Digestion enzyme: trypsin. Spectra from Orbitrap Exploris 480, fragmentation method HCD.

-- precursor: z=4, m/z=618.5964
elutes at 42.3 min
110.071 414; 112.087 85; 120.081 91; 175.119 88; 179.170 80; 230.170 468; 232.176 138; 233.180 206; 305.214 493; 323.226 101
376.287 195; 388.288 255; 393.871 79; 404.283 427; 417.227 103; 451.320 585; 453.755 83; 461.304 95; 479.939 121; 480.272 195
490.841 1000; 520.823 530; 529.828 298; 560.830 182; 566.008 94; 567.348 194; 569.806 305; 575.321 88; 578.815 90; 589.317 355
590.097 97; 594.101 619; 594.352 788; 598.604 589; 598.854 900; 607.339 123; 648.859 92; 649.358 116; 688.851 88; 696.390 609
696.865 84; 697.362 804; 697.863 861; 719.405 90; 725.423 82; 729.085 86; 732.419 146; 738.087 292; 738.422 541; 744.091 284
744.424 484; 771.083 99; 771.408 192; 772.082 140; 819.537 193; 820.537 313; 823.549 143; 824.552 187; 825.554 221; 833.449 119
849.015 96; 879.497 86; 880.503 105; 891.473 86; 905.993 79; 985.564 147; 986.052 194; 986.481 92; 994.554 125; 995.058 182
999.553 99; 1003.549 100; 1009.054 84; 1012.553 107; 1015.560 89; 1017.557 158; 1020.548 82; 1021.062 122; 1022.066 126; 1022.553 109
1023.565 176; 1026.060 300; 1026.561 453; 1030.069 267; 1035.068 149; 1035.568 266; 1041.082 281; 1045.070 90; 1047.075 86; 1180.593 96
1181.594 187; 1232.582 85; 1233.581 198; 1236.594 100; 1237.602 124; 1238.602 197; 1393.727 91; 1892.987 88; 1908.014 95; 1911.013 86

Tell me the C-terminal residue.
Residue: lysine (K).

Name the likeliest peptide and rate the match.
(+304.21)-VYEHTSRFS(+79.97)PK(+304.21)K(+304.21)
How sure: 98%
Runners-up: none

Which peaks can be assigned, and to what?
110.071 (H immonium), 112.087 (R-NH3 immonium), 120.081 (F immonium), 305.214 (cleaved tag), 376.287 (a1), 404.283 (b1), 417.227 (b4^2+), 451.320 (y1), 490.841 (y3^2+), 567.348 (b2), 589.317 (b7^2+), 594.101 (precursor-H3PO4^4+), 594.352 (precursor-H3PO4^4+ 13C), 696.390 (b3), 697.362 (b9-H3PO4^2+), 697.863 (b9-H3PO4^2+ 13C), 833.449 (b4), 879.497 (y9-H2O^2+), 985.564 (y11-H3PO4^2+), 1393.727 (b9-H3PO4)

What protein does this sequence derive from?
Transcriptional regulator ATRX (ATRX, P46100), residues 308 to 319.

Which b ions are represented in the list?
b1, b2, b3, b4 and b7.

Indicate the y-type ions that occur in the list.
y1 and y3.

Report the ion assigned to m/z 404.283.
The ion observed at m/z 404.283 is b1. It represents the first residue (V), charge 1+.